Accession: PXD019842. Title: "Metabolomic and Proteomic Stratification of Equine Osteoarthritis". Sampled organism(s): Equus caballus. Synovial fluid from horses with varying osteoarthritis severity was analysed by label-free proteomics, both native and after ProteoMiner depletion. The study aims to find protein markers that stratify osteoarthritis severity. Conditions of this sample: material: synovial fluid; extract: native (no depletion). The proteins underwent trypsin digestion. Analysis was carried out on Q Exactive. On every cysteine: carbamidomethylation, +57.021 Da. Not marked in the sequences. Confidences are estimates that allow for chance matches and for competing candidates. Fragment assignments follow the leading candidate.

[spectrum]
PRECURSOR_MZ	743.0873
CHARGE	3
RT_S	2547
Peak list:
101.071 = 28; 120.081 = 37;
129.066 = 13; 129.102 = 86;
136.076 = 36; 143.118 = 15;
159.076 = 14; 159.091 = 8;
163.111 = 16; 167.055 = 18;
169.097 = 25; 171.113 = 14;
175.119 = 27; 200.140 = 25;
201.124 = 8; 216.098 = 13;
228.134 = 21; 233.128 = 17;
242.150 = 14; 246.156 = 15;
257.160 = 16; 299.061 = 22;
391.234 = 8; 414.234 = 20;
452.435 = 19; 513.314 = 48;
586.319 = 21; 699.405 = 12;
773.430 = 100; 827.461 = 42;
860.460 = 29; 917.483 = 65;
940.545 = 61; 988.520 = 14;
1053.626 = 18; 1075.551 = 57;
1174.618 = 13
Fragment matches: 773.430 y7 | 917.483 y9 | 940.545 b8 | 1075.551 y11 | 513.314 y5 | 827.461 b7 | 136.076 immonium Y | 860.460 y8 | 101.071 immonium Q | 175.119 y1 | 200.140 int. VQ-CO | 169.097 int. PA | 586.319 b5 | 228.134 int. VQ | 414.234 b7^2 | 1053.626 b9 | 257.160 y5^2 | 143.118 int. AV-CO | 246.156 y2 | 988.520 y10 | 242.150 int. LQ | 171.113 int. AV | 159.076 int. SA | 216.098 int. SAG | 129.066 int. AG | 1174.618 y12 | 699.405 b6 | 201.124 int. TV
Best match: KTVQELQLLVSAGSPYPAVAR
Confidence: almost certain, 99%
Other contenders: none
Mods: none
Chemical formula: C100H167N27O30
Explained intensity: 77%
Cleavages seen: 13 of 20
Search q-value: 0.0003
Protein: C4a anaphylatoxin (LOC100059239, A0A9L0R7H5)
Protein's organism: Equus caballus
Order not shown by the fragments: K1-E5, P15-Y16, P17-V19